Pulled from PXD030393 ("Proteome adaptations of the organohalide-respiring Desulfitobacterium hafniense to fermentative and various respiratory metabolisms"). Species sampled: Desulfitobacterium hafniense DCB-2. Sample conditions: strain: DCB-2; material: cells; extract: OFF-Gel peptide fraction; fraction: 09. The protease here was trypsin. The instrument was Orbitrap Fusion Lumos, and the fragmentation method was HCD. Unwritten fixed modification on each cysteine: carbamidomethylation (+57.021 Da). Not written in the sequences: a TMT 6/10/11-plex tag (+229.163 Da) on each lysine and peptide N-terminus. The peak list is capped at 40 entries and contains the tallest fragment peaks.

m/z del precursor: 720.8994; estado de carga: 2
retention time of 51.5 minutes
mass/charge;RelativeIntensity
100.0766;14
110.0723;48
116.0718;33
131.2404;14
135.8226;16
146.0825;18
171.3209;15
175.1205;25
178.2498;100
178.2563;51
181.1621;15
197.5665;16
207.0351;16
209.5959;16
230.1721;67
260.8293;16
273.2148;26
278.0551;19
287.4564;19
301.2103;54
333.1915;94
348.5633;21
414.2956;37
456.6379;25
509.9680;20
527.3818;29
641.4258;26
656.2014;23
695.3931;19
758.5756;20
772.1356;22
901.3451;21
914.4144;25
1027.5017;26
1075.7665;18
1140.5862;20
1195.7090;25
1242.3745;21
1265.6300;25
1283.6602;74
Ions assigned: y1 at 175.1205, y3 at 333.1915, y8 at 914.4144, y9 at 1027.5017, y10 at 1140.5862, b1 at 301.2103, b2 at 414.2956, b3 at 527.3818, b4 at 641.4258, a1 at 273.2148, immonium H at 110.0723, intact tag at 230.1721
Best hit: ALINQHSDTGR (prob. 99%)
Mods: only the fixed ones; Share of listed intensity explained: 40%; Bonds covered: 6 of 10; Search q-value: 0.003; Protein: Anaerobic dimethyl sulfoxide reductase, A subunit, DmsA/YnfE family (Dhaf_2563, B8FV81); Protein positions: 475-485; Species: Desulfitobacterium hafniense; Neutral mass: 1439.784 Da; Termini: one end was not made by the enzyme